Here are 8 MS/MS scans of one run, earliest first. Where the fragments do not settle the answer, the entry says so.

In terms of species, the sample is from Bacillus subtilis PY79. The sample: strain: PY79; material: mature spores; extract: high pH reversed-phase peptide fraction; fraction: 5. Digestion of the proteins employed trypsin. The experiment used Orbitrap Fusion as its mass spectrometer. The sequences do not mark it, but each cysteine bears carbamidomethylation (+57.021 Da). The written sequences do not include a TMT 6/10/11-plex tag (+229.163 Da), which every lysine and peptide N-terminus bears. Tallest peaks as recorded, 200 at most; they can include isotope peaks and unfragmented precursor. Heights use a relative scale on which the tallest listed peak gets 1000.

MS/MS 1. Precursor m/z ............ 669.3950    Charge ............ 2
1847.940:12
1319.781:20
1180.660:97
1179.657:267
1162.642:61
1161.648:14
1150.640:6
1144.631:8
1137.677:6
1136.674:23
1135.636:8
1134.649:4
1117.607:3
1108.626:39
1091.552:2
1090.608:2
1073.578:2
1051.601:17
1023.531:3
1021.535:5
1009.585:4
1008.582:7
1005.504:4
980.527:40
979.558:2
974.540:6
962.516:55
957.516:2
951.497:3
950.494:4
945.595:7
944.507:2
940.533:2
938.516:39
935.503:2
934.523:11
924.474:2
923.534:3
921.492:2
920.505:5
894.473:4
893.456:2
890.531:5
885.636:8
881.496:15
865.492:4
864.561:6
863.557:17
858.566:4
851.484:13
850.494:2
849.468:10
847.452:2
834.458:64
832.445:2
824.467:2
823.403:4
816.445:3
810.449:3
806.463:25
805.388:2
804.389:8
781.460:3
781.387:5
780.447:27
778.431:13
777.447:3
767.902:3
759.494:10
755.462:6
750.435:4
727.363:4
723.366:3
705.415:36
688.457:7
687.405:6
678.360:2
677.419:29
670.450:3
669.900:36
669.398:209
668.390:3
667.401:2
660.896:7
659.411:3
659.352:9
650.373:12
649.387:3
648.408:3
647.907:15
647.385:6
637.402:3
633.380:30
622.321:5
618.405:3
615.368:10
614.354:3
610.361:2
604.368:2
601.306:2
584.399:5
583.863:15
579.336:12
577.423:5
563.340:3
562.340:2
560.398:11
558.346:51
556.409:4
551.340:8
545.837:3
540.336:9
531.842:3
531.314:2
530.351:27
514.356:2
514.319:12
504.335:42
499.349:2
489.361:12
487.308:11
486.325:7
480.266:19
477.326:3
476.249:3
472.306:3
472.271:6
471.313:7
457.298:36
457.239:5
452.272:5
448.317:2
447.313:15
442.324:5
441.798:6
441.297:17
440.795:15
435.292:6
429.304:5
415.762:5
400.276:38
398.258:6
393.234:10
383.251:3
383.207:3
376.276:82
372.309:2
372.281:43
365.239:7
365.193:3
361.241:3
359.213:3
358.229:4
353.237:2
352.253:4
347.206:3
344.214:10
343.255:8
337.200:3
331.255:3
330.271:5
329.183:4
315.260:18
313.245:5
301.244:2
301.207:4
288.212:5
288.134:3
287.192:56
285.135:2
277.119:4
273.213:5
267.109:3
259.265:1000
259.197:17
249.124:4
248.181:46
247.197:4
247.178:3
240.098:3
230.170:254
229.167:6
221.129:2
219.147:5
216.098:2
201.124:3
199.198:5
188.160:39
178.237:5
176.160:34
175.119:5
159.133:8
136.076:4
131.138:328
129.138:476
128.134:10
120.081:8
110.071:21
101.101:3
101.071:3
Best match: GLGTFEQK - 99%
Precursor mass error: -0.1 ppm
Protein's organism: Bacillus subtilis
Termini: one end was not made by the enzyme
Labelled peaks: 101.071 imm. Q | 120.081 imm. F | 128.134 reporter ion | 129.138 reporter ion | 131.138 reporter ion | 230.170 intact tag | 259.197 a1 | 287.192 b1 | 372.281 a2 | 376.276 y1 | 400.276 b2 | 429.304 a3 | 457.298 b3 | 486.325 y2-H2O | 487.308 y2-NH3 | 504.335 y2 | 530.351 a4 | 540.336 b4-H2O | 558.346 b4 | 615.368 y3-H2O | 633.380 y3 | 669.398 parent²⁺ | 669.900 parent²⁺+i | 677.419 a5 | 687.405 b5-H2O | 705.415 b5 | 780.447 y4 | 806.463 a6 | 816.445 b6-H2O | 834.458 b6 | 881.496 y5 | 920.505 y6-H2O | 921.492 y6-NH3 | 934.523 a7 | 938.516 y6 | 944.507 b7-H2O | 962.516 b7 | 1051.601 y7

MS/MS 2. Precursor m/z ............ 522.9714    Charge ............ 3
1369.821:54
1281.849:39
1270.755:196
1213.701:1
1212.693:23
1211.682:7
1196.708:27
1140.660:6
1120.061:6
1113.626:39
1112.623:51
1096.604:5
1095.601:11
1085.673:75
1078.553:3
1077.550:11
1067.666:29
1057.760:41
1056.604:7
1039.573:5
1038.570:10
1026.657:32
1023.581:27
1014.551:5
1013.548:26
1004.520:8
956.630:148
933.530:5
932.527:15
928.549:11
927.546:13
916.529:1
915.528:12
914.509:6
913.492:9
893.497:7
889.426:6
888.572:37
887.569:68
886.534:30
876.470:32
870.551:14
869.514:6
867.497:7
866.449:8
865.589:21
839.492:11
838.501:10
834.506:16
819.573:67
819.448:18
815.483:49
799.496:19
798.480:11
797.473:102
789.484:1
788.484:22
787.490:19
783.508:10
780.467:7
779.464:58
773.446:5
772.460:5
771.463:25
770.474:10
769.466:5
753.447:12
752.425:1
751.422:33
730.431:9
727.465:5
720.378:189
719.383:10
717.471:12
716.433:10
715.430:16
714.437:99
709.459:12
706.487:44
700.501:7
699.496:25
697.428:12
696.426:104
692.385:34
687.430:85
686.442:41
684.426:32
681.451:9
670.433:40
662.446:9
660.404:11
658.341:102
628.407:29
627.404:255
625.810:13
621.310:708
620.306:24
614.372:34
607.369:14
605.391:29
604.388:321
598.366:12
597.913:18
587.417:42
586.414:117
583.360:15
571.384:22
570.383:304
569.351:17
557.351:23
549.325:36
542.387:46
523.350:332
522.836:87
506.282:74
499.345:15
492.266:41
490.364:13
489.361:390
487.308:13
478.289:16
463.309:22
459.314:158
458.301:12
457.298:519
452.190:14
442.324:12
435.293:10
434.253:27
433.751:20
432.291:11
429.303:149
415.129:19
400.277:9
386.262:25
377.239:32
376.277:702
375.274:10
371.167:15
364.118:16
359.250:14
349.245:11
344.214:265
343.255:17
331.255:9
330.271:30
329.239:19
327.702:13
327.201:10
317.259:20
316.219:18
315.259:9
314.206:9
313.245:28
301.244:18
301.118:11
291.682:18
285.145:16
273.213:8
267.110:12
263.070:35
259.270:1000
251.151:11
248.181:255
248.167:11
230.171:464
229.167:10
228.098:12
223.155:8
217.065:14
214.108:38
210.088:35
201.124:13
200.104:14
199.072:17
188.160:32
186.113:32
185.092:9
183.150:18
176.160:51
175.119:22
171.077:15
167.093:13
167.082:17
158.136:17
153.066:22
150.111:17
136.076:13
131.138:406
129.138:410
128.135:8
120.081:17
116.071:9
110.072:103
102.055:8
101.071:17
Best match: NIIGSTM(ox)DLK at M+1 - 99%
Protein's organism: Bacillus subtilis
Labelled peaks: 128.135 reporter ion | 129.138 reporter ion | 131.138 reporter ion | 230.171 intact tag | 316.219 a1 | 344.214 b1 | 359.250 y1-NH3 | 364.118 TM(ox)D internal | 376.277 y1 | 429.303 a2 | 457.298 b2 | 458.301 b2+i | 489.361 y2 | 490.364 y2+i | 542.387 a3 | 570.383 b3 | 571.384 b3+i | 604.388 y3 | 605.391 y3+i | 627.404 b4 | 628.407 b4+i | 686.442 a5 | 687.430 y4-CH4SO | 696.426 b5-H2O | 697.428 b5-H2O+i | 714.437 b5 | 751.422 y4 | 752.425 y4+i | 787.490 a6 | 797.473 b6-H2O | 798.480 b6-H2O+i | 815.483 b6 | 932.527 y7-CH4SO | 933.530 y7-CH4SO+i | 1013.548 b8-CH4SO | 1014.551 b8-CH4SO+i | 1077.550 b8 | 1078.553 b8+i

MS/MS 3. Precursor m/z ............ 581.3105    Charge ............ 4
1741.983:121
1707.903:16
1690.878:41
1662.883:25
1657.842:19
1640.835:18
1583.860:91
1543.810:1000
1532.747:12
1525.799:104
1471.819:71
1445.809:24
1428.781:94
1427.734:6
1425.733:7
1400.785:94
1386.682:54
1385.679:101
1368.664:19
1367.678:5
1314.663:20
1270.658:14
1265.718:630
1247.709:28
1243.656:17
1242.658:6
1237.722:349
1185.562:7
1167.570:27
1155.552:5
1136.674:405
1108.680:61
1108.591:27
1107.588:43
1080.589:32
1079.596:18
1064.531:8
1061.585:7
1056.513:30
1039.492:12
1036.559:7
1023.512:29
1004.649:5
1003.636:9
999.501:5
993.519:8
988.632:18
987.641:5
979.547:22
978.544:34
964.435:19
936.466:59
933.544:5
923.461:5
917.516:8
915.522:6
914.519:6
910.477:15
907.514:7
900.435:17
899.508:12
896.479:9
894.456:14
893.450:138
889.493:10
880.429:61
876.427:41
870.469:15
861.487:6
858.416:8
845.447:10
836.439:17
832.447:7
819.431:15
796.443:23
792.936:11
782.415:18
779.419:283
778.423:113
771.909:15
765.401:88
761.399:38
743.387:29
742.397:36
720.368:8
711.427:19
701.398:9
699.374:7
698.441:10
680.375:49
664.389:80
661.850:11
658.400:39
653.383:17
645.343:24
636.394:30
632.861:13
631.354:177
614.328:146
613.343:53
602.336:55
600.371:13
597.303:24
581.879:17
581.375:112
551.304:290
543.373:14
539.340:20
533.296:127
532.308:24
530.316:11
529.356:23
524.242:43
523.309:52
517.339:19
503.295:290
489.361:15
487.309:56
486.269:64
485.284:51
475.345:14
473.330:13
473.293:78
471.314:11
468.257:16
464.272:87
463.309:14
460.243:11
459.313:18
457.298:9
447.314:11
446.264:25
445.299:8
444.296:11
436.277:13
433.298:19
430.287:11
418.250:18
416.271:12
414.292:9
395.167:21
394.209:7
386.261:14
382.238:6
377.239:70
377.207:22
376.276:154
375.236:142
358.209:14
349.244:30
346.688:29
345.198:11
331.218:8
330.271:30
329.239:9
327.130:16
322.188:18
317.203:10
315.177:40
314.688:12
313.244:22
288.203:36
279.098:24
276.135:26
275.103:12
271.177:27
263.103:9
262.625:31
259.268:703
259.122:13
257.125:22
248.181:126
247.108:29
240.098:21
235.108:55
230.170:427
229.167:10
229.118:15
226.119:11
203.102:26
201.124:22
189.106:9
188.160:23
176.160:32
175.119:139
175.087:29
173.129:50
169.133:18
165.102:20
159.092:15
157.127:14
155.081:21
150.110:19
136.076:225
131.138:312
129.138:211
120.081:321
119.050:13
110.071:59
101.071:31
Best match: FSSLDKEYDFQQSIR at M+1 - 99%
Protein's organism: Bacillus subtilis
Labelled peaks: 101.071 imm. Q | 120.081 imm. F | 129.138 reporter ion | 131.138 reporter ion | 136.076 imm. Y | 173.129 SL-CO internal | 175.119 y1 | 201.124 SL internal | 229.118 LD internal | 230.170 intact tag | 235.108 DF-CO internal | 257.125 QQ internal | 263.103 DF internal | 271.177 y2-NH3 | 276.135 FQ internal | 279.098 YD internal | 288.203 y2 | 349.244 a1 | 358.209 y3-NH3 | 375.236 y3 | 377.239 b1 | 436.277 a2 | 445.299 DK-CO internal | 446.264 b2-H2O | 459.313 KE-CO internal | 464.272 b2 | 473.293 DK internal | 485.284 y4-H2O | 486.269 y4-NH3 | 487.309 KE internal | 503.295 y4 | 523.309 a3 | 533.296 b3-H2O | 551.304 b3 | 602.336 DKE internal | 613.343 y5-H2O | 614.328 y5-NH3 | 631.354 y5 | 636.394 a4 | 664.389 b4 | 761.399 b5-H2O | 765.401 DKEY internal | 771.909 y10²⁺ | 778.423 y6 | 779.419 b5 | 876.427 y7-NH3 | 893.450 y7 | 894.456 y7+i | 1039.492 y8-NH3 | 1056.513 y8 | 1108.680 a6 | 1136.674 b6 | 1185.562 y9 | 1237.722 a7 | 1247.709 b7-H2O | 1265.718 b7 | 1400.785 a8 | 1428.781 b8 | 1525.799 b9-H2O | 1543.810 b9 | 1657.842 y11 | 1662.883 a10 | 1690.878 b10

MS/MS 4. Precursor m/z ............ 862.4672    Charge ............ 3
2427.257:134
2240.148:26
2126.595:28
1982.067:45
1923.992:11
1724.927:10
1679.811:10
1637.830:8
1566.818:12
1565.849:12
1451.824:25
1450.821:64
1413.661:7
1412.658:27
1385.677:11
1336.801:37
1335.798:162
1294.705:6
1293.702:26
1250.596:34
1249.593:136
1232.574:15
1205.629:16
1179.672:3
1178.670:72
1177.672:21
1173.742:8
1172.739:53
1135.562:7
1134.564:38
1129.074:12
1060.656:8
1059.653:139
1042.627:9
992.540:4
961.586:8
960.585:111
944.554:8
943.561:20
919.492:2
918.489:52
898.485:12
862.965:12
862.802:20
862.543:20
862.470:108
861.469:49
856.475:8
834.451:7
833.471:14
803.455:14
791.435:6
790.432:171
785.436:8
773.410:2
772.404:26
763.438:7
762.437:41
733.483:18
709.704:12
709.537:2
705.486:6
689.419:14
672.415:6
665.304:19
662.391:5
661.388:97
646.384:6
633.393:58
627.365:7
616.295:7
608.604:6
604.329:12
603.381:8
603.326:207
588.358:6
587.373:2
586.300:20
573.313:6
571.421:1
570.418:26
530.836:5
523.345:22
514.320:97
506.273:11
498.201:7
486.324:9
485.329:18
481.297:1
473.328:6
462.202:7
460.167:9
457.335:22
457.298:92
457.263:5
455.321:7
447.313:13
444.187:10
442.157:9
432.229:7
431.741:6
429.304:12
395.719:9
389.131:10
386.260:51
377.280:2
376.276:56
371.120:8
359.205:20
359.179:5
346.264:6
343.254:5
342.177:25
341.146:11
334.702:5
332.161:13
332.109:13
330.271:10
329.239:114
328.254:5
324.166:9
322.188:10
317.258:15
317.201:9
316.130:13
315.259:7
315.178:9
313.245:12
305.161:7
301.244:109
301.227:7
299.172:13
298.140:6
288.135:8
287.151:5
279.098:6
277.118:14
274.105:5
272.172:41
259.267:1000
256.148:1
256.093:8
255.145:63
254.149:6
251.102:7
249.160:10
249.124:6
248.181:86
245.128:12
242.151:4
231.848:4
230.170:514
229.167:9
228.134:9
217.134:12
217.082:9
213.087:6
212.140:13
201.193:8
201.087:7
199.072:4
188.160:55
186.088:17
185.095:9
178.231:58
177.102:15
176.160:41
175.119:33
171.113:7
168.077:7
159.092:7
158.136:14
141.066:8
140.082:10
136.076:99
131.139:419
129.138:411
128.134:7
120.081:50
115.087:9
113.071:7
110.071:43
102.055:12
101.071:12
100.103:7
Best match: VQGFEAGTDDYIVKPFSPR at M+1 - 99%
Protein's organism: Bacillus subtilis
Labelled peaks: 101.071 imm. Q | 102.055 imm. E | 120.081 imm. F | 128.134 reporter ion | 129.138 reporter ion | 131.139 reporter ion | 136.076 imm. Y | 175.119 y1 | 186.088 QG internal | 199.072 TD-H2O internal | 201.087 EA internal | 217.082 TD internal | 230.170 intact tag | 245.128 y4-NH3²⁺ | 249.124 FE-CO internal | 251.102 DY-CO internal | 255.145 y2-NH3 | 256.093 GTD-H2O internal | 256.148 y2-NH3+i | 272.172 y2 | 274.105 GTD internal | 277.118 FE internal | 279.098 DY internal | 301.244 a1 | 329.239 b1 | 332.109 TDD internal | 332.161 PFS internal | 342.177 y3-NH3 | 359.205 y3 | 389.131 GTDD internal | 429.304 a2 | 455.321 KP internal | 457.298 b2 | 457.335 VK internal | 462.202 QGFE internal | 486.324 a3 | 506.273 y4 | 514.320 b3 | 570.418 IVK internal | 571.421 IVK internal+i | 586.300 y5-NH3 | 603.326 y5 | 604.329 y5+i | 633.393 a4 | 661.388 b4 | 662.391 b4+i | 689.419 KPFS internal | 733.483 YIVK internal | 762.437 a5 | 763.438 a5+i | 790.432 b5 | 791.435 b5+i | 918.489 b7 | 919.492 b7+i | 943.561 y6-NH3 | 960.585 y6 | 961.586 y6+i | 1042.627 y7-NH3 | 1059.653 y7 | 1060.656 y7+i | 1134.564 b9 | 1135.562 b9+i | 1172.739 y8 | 1173.742 y8+i | 1232.574 b10-NH3 | 1249.593 b10 | 1250.596 b10+i | 1335.798 y9 | 1336.801 y9+i | 1412.658 b11 | 1413.661 b11+i | 1450.821 y10 | 1451.824 y10+i | 1565.849 y11 | 1923.992 y15 | 1982.067 b14

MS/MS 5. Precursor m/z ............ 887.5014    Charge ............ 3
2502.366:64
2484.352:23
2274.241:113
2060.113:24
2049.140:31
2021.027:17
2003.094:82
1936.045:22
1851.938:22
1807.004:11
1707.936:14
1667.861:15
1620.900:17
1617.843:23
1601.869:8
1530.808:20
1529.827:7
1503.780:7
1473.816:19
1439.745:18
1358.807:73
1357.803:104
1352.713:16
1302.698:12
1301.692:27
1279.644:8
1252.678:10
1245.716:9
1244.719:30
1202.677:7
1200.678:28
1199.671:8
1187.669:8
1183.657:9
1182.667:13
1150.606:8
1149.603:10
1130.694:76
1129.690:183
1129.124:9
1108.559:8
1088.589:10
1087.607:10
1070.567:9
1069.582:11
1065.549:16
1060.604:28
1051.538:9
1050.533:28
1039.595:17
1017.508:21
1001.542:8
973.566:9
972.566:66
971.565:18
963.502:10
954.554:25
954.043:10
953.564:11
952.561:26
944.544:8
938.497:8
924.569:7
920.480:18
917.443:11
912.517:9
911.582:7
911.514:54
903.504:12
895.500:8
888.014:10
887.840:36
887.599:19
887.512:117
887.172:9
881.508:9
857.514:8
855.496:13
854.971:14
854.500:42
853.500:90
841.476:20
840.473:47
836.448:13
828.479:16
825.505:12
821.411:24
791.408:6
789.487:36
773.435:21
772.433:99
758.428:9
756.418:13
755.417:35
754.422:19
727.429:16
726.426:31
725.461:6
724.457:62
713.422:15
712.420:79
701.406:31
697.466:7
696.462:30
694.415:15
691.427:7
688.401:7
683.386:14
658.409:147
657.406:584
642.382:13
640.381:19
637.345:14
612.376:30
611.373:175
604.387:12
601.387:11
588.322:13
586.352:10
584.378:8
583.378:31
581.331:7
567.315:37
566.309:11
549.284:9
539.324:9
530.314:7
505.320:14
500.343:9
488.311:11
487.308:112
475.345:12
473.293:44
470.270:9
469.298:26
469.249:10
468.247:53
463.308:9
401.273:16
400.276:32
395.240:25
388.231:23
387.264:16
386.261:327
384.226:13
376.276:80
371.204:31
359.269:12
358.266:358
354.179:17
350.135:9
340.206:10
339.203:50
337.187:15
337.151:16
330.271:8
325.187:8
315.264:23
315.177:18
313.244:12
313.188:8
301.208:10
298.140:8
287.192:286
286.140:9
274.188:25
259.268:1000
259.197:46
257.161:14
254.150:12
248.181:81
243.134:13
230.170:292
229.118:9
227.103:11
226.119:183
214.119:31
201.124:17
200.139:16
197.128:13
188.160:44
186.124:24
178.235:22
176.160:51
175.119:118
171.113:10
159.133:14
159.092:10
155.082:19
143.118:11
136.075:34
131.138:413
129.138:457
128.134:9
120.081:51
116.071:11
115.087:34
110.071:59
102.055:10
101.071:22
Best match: GVPQIEVSFDIDKN(deam)GIVNVR at M+2 - 90%
Protein's organism: Bacillus subtilis
Labelled peaks: 101.071 imm. Q | 102.055 imm. E | 120.081 imm. F | 128.134 reporter ion | 129.138 reporter ion | 131.138 reporter ion | 143.118 GI-CO internal | 171.113 GI internal | 175.119 y1 | 186.124 VN-CO internal | 197.128 VP internal | 201.124 EV-CO internal | 214.119 VN internal | 226.119 PQ internal | 229.118 EV internal | 230.170 intact tag | 243.134 IE internal | 257.161 y2-NH3 | 259.197 a1 | 274.188 y2 | 286.140 N(deam)GI internal | 287.192 b1 | 313.188 VNV internal | 325.187 VPQ internal | 339.203 PQI internal | 340.206 PQI internal+i | 350.135 SFD internal | 358.266 a2 | 359.269 a2+i | 371.204 y3-NH3 | 384.226 GIVN internal | 386.261 b2 | 387.264 b2+i | 388.231 y3 | 468.247 PQIE internal | 469.249 PQIE internal+i | 470.270 y4-NH3 | 473.293 DK internal | 530.314 KN(deam)G internal | 567.315 PQIEV internal | 583.378 a4 | 584.378 a4+i | 588.322 DKN(deam) internal | 611.373 b4 | 612.376 b4+i | 640.381 y6-NH3 | 657.406 y6 | 658.409 y6+i | 696.462 a5 | 697.466 a5+i | 701.406 DIDK internal | 724.457 b5 | 725.461 b5+i | 772.433 y7 | 773.435 y7+i | 825.505 a6 | 853.500 b6 | 854.500 b6+i | 855.496 b6+2i | 903.504 y14²⁺ | 924.569 a7 | 952.561 b7 | 953.564 b7+i | 1001.542 b14²⁺ | 1039.595 b8 | 1088.589 y17²⁺ | 1129.690 y8 | 1130.694 y8+i | 1244.719 y9 | 1245.716 y9+i | 1301.692 b10 | 1302.698 b10+i | 1357.803 y10 | 1358.807 y10+i

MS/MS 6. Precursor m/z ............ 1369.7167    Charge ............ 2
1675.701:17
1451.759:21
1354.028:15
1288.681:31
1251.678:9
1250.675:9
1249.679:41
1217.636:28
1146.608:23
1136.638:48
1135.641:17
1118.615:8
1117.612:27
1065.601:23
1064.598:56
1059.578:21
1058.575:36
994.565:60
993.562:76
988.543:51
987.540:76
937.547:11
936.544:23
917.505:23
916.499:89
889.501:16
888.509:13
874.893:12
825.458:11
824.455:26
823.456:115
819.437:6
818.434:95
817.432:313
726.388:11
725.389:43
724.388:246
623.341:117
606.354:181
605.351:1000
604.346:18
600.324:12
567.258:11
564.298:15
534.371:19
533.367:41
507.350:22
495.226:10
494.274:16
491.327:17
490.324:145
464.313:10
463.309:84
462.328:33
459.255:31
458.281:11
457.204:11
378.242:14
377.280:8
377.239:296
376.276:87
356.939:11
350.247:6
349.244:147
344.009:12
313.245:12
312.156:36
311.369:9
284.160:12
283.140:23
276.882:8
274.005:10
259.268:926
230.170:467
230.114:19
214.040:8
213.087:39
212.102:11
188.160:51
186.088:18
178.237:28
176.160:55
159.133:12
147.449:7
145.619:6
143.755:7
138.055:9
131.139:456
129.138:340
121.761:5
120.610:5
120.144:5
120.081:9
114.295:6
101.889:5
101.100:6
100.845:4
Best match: FLDPDVAASAAAENAAGLVTCSK at M+2 - 98%
Protein's organism: Bacillus subtilis
Labelled peaks: 120.081 imm. F | 129.138 reporter ion | 131.139 reporter ion | 186.088 NA internal | 212.102 AAS-H2O internal | 213.087 DP internal | 230.114 AAS internal | 230.170 intact tag | 312.156 PDV internal | 349.244 a1 | 350.247 a1+i | 376.276 y1 | 377.239 b1 | 377.280 y1+i | 378.242 b1+i | 462.328 a2 | 463.309 y2 | 464.313 y2+i | 490.324 b2 | 491.327 b2+i | 605.351 b3 | 606.354 b3+i | 623.341 y3 | 724.388 y4 | 725.389 y4+i | 726.388 y4+2i | 817.432 b5 | 818.434 b5+i | 819.437 b5+2i | 823.456 y5 | 824.455 y5+i | 825.458 y5+2i | 888.509 a6 | 916.499 b6 | 917.505 b6+i | 936.544 y6 | 937.547 y6+i | 987.540 b7 | 988.543 b7+i | 993.562 y7 | 994.565 y7+i | 1058.575 b8 | 1059.578 b8+i | 1064.598 y8 | 1065.601 y8+i | 1135.641 y9 | 1136.638 y9+i | 1249.679 y10 | 1250.675 y10+i | 1251.678 y10+2i

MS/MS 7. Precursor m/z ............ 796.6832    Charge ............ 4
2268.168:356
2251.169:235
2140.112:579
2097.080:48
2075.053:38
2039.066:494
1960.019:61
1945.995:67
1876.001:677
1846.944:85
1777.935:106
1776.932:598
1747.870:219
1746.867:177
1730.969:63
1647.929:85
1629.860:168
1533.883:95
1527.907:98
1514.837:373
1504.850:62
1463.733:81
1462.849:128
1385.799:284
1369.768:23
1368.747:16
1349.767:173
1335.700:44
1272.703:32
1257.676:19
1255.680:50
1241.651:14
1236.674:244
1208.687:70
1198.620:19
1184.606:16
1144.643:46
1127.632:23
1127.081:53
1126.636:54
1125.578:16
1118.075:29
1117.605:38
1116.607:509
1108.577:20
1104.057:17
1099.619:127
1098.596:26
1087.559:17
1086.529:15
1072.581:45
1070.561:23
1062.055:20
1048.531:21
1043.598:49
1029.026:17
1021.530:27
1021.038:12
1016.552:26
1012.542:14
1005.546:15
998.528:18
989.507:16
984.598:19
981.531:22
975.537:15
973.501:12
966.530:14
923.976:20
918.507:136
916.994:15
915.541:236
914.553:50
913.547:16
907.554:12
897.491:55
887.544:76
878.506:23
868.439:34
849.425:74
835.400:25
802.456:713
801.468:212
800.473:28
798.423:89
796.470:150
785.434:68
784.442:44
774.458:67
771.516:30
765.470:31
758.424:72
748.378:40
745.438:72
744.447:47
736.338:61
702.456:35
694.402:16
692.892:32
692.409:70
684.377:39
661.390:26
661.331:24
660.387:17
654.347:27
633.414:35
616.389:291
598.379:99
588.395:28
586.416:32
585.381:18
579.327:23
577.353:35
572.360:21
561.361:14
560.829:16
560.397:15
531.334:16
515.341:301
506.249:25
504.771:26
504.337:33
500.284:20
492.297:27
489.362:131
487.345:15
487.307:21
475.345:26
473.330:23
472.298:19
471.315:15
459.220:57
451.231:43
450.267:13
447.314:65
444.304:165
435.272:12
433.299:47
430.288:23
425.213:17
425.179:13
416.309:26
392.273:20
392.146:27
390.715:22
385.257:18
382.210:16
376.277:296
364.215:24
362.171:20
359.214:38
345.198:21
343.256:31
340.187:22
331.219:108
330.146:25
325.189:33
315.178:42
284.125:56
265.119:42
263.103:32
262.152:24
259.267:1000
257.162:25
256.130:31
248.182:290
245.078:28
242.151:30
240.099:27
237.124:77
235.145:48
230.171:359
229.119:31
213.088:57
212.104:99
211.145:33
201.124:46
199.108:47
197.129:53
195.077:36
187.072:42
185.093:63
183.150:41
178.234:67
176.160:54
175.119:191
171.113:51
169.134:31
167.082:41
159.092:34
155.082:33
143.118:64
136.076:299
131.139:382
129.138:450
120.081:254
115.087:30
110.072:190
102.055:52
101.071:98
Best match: TLATQ(deam)GIQTYVFDELRPTPELSFAVR at M+1 - 45%; else TLATQGIQ(deam)TYVFDELRPTPELSFAVR at M+1 - 40%
Protein's organism: Bacillus subtilis
Labelled peaks for the leading candidate: 101.071 imm. Q | 102.055 imm. E | 120.081 imm. F | 129.138 reporter ion | 131.139 reporter ion | 136.076 imm. Y | 143.118 GI-CO internal | 171.113 GI internal | 175.119 y1 | 187.072 Q(deam)G internal | 199.108 PT internal | 201.124 LS internal | 230.171 intact tag | 237.124 TY-CO internal | 242.151 IQ internal | 245.078 DE internal | 257.162 y2-NH3 | 263.103 FD internal | 265.119 TY internal | 331.219 b1 | 340.187 PEL internal | 362.171 VFD internal | 392.146 FDE internal | 416.309 a2 | 444.304 b2 | 487.345 a3 | 492.297 y4 | 515.341 b3 | 579.327 y5 | 588.395 a4 | 598.379 b4-H2O | 616.389 b4 | 692.409 y6 | 745.438 b5 | 774.458 a6 | 784.442 b6-H2O | 785.434 b6-NH3 | 802.456 b6 | 887.544 a7 | 915.541 b7 | 918.507 y8 | 1043.598 b8 | 1062.055 y18-NH3²⁺ | 1070.561 y18²⁺ | 1098.596 y10-H2O | 1116.607 y10 | 1117.605 y10+i | 1125.578 y19-H2O²⁺ | 1126.636 b9-H2O | 1127.632 b9-H2O+i | 1144.643 b9 | 1255.680 y11-NH3 | 1272.703 y11 | 1385.799 y12 | 1514.837 y13 | 1629.860 y14 | 1776.932 y15 | 1777.935 y15+i | 1876.001 y16 | 2039.066 y17 | 2140.112 y18 | 2268.168 y19

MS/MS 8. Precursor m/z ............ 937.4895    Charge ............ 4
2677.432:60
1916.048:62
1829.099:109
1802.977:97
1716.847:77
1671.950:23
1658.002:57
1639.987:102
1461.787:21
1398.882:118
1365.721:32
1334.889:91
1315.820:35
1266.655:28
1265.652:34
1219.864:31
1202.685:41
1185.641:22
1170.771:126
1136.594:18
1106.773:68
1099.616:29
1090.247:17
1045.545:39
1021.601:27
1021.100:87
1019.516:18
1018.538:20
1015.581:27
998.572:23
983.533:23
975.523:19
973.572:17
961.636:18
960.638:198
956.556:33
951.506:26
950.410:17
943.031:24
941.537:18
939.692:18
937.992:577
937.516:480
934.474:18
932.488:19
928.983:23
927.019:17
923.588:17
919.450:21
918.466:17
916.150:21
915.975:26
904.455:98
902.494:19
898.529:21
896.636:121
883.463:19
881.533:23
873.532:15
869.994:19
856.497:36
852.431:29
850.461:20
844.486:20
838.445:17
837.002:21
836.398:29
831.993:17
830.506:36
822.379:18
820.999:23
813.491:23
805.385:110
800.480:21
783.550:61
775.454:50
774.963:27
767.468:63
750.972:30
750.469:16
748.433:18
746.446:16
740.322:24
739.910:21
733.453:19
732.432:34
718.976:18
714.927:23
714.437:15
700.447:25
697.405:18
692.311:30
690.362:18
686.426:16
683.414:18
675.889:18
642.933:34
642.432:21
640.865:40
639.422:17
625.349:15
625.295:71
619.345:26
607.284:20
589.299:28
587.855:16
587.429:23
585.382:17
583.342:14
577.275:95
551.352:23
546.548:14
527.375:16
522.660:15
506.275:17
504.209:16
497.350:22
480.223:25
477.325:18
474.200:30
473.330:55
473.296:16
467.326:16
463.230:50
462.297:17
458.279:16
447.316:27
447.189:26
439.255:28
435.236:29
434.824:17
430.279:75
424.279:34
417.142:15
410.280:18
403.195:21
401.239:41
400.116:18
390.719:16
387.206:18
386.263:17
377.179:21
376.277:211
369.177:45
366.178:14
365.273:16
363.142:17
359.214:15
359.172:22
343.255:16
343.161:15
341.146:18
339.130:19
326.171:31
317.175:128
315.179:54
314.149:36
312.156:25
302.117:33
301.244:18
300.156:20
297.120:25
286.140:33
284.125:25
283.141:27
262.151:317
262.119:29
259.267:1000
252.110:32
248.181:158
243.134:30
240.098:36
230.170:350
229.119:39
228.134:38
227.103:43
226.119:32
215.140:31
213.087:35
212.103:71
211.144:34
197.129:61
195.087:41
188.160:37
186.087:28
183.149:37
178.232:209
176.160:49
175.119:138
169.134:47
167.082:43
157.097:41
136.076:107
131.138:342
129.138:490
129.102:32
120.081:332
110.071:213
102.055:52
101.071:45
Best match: KM(ox)IIPLLDTTGVWDDETFNVMLNAYESR at M+1 - 85%
Protein's organism: Bacillus subtilis
Labelled peaks: 102.055 imm. E | 120.081 imm. F | 129.138 reporter ion | 131.138 reporter ion | 136.076 imm. Y | 175.119 y1 | 230.170 intact tag | 262.151 y2 | 417.142 WDD internal | 424.279 b3²⁺ | 439.255 PLLD internal | 587.429 b1 | 607.284 y5-H2O | 625.295 y5 | 642.432 b7²⁺ | 642.933 b7²⁺+i | 750.469 b9²⁺ | 750.972 b9²⁺+i | 783.550 b3-CH4SO | 852.431 y7 | 896.636 b4-CH4SO | 960.638 b4 | 961.636 b4+i | 1106.773 b6-CH4SO | 1170.771 b6 | 1219.864 b7-CH4SO | 1334.889 b8-CH4SO | 1398.882 b8 | 1639.987 b11-H2O | 1658.002 b11